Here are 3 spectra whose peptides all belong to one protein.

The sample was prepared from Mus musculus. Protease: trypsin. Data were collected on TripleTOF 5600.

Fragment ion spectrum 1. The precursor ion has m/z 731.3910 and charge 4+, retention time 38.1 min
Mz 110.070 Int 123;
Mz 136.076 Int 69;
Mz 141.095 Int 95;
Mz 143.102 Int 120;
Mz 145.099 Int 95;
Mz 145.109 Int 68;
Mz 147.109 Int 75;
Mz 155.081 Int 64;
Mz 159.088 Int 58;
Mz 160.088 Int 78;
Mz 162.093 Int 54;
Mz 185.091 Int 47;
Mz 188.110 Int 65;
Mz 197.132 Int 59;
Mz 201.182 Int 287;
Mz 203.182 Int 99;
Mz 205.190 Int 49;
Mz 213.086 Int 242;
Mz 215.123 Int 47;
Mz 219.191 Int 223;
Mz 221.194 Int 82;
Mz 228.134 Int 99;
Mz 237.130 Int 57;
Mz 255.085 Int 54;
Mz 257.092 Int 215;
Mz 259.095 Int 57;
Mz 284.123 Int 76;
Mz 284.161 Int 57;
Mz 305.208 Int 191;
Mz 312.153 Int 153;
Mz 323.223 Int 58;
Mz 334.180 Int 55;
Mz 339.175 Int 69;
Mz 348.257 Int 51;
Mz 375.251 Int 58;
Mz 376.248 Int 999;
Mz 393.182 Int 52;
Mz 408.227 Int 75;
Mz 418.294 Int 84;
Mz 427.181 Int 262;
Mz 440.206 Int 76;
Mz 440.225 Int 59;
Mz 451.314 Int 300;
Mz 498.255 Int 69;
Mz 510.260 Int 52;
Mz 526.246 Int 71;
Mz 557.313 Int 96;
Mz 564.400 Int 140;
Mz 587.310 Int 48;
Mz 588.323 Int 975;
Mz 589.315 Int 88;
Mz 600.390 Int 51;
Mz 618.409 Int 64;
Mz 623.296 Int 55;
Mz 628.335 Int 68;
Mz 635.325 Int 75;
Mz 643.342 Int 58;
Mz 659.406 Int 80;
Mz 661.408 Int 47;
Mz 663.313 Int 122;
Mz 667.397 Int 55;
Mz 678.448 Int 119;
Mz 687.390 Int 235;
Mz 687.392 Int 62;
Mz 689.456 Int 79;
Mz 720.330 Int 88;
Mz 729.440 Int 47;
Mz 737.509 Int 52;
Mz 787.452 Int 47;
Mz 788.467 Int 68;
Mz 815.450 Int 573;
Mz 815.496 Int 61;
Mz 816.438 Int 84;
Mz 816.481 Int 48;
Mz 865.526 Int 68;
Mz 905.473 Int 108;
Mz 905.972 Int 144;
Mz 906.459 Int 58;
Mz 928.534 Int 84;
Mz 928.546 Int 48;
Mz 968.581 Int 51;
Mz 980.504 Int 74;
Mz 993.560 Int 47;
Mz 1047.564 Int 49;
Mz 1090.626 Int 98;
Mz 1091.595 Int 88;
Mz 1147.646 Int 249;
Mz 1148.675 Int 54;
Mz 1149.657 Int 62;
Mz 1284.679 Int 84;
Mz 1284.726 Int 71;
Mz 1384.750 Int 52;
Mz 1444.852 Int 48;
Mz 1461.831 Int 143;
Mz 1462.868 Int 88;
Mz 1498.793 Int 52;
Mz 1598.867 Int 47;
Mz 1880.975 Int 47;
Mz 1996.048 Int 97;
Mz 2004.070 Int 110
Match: [+304.2054]-APDVQLNAPDVDVHGPEWNLK[+304.2054] [0.99]
Labelled peaks: immonium H = 110.070 | internal APD = 284.123 | internal PDV = 312.153 | a1 = 348.257 | b1 = 376.248 | internal PDVD = 427.181 | y1 = 451.314 | internal PDVDV = 526.246 | y2 = 564.400 | b3 = 588.323 | y3-NH3 = 661.408 | y3 = 678.448 | b4 = 687.392 | b5 = 815.450 | y13^2 = 905.473 | y13^2 13C = 905.972 | b6 = 928.546 | y5 = 993.560 | y6 = 1090.626 | y7 = 1147.646 | y8 = 1284.679 | y10 = 1498.793 | y14 = 1880.975

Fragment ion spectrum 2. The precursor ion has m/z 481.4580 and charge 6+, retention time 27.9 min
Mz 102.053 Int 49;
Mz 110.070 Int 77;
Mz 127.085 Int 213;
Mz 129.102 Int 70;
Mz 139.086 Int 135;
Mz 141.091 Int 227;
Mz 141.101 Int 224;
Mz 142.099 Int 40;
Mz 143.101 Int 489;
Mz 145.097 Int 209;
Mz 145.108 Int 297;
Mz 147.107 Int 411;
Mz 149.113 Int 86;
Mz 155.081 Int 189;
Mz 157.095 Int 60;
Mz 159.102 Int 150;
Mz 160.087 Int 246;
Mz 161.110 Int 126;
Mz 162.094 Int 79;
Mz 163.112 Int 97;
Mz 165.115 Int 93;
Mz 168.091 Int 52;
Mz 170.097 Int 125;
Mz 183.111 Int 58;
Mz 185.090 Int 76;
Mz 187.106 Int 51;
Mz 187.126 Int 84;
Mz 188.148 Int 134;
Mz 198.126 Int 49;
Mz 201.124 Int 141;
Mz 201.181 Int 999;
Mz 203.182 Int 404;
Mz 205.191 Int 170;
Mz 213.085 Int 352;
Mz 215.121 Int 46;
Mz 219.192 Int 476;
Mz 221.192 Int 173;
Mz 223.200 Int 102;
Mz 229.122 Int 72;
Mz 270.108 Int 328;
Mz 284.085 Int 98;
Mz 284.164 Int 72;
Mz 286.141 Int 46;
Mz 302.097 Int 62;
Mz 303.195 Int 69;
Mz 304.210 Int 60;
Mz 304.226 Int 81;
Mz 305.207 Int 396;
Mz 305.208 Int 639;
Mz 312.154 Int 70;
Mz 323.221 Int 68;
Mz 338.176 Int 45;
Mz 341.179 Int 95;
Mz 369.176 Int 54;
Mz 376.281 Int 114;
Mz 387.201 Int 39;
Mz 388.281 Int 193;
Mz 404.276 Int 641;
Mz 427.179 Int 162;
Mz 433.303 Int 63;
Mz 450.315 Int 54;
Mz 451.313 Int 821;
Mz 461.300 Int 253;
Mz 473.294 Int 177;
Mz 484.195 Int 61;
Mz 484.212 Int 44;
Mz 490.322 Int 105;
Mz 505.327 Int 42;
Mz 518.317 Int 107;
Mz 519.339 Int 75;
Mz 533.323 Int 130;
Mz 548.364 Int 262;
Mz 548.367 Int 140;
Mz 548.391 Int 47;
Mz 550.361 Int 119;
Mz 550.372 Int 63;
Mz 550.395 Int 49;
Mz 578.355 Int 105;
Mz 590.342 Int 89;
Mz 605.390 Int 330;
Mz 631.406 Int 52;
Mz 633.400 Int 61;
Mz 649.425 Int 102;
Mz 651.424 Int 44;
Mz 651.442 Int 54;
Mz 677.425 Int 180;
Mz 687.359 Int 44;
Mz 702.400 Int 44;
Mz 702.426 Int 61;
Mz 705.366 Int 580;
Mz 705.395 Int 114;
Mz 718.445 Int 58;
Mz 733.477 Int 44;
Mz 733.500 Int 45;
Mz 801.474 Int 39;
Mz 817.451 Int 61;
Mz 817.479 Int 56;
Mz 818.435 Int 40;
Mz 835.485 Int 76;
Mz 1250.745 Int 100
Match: [+304.2054]-VEGDLK[+304.2054]GPDVDIK[+304.2054]GPK[+304.2054] [0.99]
Labelled peaks: immonium E = 102.053 | internal GPD = 270.108 | internal EGD-H2O = 284.085 | internal EGD = 302.097 | y3^2 = 303.195 | cleaved tag = 305.208 | internal PDV = 312.154 | internal GPDV = 369.176 | a1 = 376.281 | b1 = 404.276 | internal PDVD = 427.179 | y1-H2O = 433.303 | y1 = 451.313 | a2 = 505.327 | y4^2 = 519.339 | b2 = 533.323 | y2 = 548.367 | b3 = 590.342 | y3 = 605.390 | y6^2 = 633.400 | b4-H2O = 687.359 | internal K[+304.2054]GPD = 702.400 | b4 = 705.366 | y10^2 = 817.479 | b5 = 818.435 | b6 = 1250.745

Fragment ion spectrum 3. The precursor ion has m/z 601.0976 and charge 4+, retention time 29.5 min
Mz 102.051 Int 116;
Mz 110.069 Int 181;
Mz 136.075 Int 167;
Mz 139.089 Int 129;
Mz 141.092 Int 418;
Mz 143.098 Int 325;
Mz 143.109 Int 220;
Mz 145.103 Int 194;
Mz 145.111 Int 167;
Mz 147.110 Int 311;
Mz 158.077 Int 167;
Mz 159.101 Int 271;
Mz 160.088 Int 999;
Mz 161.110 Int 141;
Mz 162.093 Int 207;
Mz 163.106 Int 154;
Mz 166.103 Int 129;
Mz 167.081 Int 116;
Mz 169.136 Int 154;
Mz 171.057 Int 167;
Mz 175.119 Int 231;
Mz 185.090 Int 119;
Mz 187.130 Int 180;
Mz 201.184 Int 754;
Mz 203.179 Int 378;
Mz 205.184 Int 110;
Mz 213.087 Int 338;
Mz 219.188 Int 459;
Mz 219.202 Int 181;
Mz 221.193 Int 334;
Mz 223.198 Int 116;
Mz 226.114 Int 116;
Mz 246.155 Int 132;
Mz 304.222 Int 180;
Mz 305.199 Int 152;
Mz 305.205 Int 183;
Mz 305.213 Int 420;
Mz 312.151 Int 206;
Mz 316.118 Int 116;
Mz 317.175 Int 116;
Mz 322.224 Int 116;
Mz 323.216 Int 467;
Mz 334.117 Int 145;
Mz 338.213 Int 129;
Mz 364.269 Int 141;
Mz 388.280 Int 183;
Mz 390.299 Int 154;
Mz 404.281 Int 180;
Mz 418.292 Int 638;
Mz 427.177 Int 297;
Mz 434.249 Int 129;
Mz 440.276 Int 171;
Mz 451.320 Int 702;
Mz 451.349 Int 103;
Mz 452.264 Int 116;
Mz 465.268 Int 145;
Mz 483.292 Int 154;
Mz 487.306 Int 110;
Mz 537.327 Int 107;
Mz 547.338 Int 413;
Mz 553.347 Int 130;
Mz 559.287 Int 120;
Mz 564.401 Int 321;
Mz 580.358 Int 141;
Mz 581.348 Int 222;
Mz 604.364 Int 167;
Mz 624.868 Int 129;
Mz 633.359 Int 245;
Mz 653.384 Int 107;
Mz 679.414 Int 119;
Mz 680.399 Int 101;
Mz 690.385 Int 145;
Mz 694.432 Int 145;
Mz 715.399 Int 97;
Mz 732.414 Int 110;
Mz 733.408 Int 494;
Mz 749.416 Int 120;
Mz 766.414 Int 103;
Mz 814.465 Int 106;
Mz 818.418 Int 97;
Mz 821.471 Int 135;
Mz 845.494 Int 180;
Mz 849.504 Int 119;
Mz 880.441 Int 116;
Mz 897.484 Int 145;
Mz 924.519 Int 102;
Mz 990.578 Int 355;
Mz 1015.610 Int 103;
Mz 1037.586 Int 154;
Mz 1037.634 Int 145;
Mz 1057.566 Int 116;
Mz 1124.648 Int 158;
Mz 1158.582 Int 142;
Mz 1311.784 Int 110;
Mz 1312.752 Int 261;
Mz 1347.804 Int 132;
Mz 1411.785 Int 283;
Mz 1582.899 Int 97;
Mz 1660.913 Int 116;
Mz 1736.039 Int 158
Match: [+304.2054]-IEGEM[+15.9949]K[+304.2054]VPDVDIK[+304.2054] [0.99]
Labelled peaks: cleaved tag = 305.213 | a1 = 390.299 | b1 = 418.292 | y1 = 451.320 | b2 = 547.338 | y2 = 564.401 | b3 = 604.364 | b4-H2O = 715.399 | b4 = 733.408 | b5 = 880.441 | y6 = 990.578 | b6 = 1312.752 | b7-CH4SO = 1347.804 | b7 = 1411.785

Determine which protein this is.
AHNAK nucleoprotein (Ahnak, E9Q616).